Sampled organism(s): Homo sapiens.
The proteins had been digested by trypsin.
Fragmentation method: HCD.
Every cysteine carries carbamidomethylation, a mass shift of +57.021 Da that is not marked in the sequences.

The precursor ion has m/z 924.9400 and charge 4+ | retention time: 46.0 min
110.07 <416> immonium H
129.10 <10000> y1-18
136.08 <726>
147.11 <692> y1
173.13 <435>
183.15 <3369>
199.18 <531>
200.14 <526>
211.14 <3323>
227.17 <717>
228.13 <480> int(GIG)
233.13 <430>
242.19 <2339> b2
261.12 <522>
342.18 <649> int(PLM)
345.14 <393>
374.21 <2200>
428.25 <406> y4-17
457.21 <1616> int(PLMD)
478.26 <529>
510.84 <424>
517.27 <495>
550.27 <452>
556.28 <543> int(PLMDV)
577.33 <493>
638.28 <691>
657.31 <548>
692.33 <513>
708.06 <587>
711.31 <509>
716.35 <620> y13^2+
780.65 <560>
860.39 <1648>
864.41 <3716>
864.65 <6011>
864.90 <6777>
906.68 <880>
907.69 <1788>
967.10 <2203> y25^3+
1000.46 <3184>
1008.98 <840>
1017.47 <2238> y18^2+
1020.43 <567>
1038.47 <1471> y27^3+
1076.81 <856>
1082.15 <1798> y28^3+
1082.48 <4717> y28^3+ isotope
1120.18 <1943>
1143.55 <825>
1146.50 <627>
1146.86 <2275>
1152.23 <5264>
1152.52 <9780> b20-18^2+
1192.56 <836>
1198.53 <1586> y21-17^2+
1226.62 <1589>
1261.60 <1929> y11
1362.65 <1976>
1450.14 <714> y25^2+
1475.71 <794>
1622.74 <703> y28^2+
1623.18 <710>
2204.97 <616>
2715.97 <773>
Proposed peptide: LKPLMDVDEEIQNHVMEENGIGEEDERTQGIK selected as M+1
Assignment confidence: medium, 70%
Alternative assignments: LKPLMDVDEEIQN[Deamidated]HVMEENGIGEEDERTQGIK - very low, 10%; LKPLMDVDEEIQ[Deamidated]NHVMEENGIGEEDERTQGIK - very low, 10%
Source protein: Proteasome activator complex subunit 4 (PSME4, Q14997)
Position in protein: 1541-1572
Species: Homo sapiens